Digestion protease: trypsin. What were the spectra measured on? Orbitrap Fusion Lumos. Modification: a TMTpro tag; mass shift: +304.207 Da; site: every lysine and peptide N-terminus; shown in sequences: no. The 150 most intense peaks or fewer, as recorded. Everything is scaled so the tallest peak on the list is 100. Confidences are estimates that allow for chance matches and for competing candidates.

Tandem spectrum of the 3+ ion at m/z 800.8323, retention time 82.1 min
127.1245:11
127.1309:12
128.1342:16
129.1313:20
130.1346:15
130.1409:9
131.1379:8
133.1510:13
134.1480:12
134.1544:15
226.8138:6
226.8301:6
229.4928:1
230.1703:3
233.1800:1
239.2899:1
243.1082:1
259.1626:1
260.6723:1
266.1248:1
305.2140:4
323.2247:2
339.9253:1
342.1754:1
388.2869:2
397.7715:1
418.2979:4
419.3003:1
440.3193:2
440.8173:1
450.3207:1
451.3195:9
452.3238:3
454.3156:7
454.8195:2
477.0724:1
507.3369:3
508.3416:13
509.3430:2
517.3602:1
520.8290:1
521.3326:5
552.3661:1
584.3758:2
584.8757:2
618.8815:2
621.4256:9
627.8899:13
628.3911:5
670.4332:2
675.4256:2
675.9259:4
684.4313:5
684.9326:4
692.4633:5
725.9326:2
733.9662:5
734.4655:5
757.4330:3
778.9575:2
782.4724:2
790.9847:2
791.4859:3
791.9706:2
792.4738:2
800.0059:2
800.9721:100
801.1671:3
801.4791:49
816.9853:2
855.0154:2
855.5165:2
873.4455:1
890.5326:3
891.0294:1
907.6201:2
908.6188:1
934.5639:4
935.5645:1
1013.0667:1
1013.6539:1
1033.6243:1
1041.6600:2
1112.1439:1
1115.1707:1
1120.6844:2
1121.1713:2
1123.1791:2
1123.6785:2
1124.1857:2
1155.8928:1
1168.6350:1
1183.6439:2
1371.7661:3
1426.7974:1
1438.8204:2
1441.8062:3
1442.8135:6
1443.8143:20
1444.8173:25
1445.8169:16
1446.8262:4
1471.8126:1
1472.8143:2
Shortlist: {"KGLPYSIVNQALGK": "almost certain"}
Modifications: only the fixed ones; Formula: C92[13C]21H189N21[15N]6O28; Theoretical neutral mass: 2399.4722 Da; Matched intensity: 44%; Observed mass: 2399.475 Da; Peptide ends: one end was not made by the enzyme
Peak identities: 127.1245 (tag reporter), 127.1309 (tag reporter), 128.1342 (tag reporter), 129.1313 (tag reporter), 130.1346 (tag reporter), 130.1409 (tag reporter), 131.1379 (tag reporter), 133.1510 (tag reporter), 134.1480 (tag reporter), 134.1544 (tag reporter), 305.2140 (intact tag), 342.1754 (internal VNQ), 397.7715 (b_2^2), 451.3195 (y_1), 452.3238 (y_1+i), 454.3156 (b_3^2), 454.8195 (b_3^2+i), 508.3416 (y_2), 509.3430 (y_2+i), 584.3758 (b_5^2), 584.8757 (b_5^2+i), 618.8815 (b_6-H2O^2), 621.4256 (y_3), 627.8899 (b_6^2), 628.3911 (b_6^2+i), 675.9259 (b_7-NH3^2), 684.4313 (b_7^2), 684.9326 (b_7^2+i), 692.4633 (y_4), 733.9662 (b_8^2), 734.4655 (b_8^2+i), 782.4724 (b_9-NH3^2), 790.9847 (b_9^2), 791.4859 (b_9^2+i), 855.0154 (b_10^2), 855.5165 (b_10^2+i), 890.5326 (b_11^2), 891.0294 (b_11^2+i), 907.6201 (b_3), 908.6188 (b_3+i), 934.5639 (y_6), 935.5645 (y_6+i), 1033.6243 (y_7)